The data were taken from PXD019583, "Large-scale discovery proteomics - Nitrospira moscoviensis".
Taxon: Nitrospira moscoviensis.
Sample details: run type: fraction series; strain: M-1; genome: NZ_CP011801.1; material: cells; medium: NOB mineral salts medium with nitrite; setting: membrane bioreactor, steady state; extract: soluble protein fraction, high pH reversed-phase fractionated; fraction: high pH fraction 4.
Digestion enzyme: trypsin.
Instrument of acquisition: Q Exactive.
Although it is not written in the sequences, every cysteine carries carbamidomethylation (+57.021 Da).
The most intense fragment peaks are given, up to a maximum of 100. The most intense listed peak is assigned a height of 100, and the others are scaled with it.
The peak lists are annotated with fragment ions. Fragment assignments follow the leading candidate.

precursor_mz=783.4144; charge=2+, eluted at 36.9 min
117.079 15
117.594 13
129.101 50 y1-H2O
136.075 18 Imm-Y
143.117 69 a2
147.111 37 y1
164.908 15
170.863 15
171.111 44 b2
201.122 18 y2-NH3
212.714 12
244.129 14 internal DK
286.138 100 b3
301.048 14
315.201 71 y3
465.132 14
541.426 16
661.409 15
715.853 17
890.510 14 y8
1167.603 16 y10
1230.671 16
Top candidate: GIDLYNDKFGKPAK - strong
Modified residues: none
Calculated mass: 1564.8249 Da
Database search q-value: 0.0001
Taxon: Nitrospira moscoviensis